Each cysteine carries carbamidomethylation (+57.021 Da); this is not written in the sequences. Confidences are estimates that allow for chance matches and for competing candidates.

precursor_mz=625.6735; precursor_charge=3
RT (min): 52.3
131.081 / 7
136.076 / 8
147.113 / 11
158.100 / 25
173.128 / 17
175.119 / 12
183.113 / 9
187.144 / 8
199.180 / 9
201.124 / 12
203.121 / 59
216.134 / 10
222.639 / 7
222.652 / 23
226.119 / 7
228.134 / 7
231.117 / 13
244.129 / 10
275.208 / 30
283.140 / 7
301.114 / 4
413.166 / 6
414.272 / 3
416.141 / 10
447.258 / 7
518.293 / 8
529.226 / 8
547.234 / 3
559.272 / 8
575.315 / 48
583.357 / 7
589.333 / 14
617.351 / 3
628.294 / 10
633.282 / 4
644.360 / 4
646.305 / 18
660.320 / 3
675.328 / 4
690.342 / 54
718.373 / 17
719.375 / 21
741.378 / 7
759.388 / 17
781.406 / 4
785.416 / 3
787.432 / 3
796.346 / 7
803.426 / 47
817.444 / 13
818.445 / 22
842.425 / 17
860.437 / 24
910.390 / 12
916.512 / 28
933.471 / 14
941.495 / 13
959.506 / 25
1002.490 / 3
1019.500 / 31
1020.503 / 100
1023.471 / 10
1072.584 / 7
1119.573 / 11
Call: VTISKDDTVILDGAGDKK
Probability: 0.99
Close rivals: none
Precursor error: -0.5 ppm | Explained intensity: 43% | Backbone bonds with an ion: 13 of 17 | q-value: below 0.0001 | Protein: Chaperonin CPN60-2, mitochondrial (KK1_023138, A0A151T0Z6) | Species: Cajanus cajan | Precursor neutral mass: 1873.999 Da | Residues whose order the peaks leave open: V1-T2, S4-D6, G15-D16
Fragment assignments:
m/z 147.11: y1
m/z 173.13: a2
m/z 183.11: b2-H2O
m/z 201.12: b2
m/z 216.13: SK internal
m/z 244.13: KD internal
m/z 275.21: y2
m/z 301.11: DGAG internal
m/z 447.26: y4
m/z 518.29: y5
m/z 575.32: y6
m/z 644.36: b6
m/z 690.34: y7
m/z 741.38: b7-H2O
m/z 759.39: b7
m/z 781.41: y15++
m/z 785.42: y8-H2O
m/z 803.43: y8
m/z 842.43: b8-H2O
m/z 860.44: b8
m/z 916.51: y9
m/z 941.50: b9-H2O
m/z 959.51: b9
m/z 1072.58: b10

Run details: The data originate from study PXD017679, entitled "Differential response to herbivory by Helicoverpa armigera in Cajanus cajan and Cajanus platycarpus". The sample was prepared from Cajanus cajan. Sample details: material: leaf. Proteins were proteolysed with trypsin. Recorded on Q Exactive HF.